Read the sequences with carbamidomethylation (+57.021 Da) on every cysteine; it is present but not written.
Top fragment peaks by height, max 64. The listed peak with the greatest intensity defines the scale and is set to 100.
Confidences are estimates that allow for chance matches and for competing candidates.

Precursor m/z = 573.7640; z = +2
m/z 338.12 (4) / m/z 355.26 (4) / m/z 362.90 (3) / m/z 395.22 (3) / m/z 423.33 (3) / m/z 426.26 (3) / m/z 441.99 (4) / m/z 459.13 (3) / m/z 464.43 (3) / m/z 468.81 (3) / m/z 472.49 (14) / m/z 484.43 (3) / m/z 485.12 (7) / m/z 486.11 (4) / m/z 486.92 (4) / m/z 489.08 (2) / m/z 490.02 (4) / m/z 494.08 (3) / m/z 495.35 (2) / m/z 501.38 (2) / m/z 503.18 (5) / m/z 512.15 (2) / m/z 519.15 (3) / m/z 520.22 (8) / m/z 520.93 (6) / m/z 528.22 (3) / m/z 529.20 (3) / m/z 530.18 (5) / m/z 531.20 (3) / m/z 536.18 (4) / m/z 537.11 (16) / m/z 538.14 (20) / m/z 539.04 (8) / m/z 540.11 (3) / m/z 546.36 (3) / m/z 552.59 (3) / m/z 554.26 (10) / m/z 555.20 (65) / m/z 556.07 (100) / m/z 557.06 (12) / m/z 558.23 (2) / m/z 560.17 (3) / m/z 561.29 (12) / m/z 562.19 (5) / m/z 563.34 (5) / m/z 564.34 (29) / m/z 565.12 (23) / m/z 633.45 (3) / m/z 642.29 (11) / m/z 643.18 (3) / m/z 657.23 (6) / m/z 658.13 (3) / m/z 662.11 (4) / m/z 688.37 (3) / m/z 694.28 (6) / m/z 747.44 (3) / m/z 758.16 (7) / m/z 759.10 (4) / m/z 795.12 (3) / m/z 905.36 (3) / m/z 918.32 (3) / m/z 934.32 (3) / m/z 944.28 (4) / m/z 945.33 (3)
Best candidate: SDWTTAFYR
Probability correct: 0.99
Other candidates: none in contention
PTMs: none
Elemental formula: C53H71N13O16
Cleavages seen: 5 of 8
Residues whose order the peaks leave open: S1-D2, W3-T4, Y8-R9
Assignments:
y2 338.12
y3 485.12
y4 556.07
y5 657.23
y7²⁺ 472.49
b4 490.02
b6 662.11
y4-H2O 538.14
y4-H2O M+1 539.04
y4 M+1 557.06
y5 M+1 658.13

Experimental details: Taxonomy: Ceratopteris richardii. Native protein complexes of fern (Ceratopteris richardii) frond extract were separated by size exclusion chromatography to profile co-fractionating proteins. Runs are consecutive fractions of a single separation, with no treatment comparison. The sample: run type: fraction series; material: frond extract; extract: native extract, size exclusion chromatography. Digestion was done with trypsin. What were the spectra measured on? Orbitrap Fusion. Fragment tolerance: 0.5 m/z.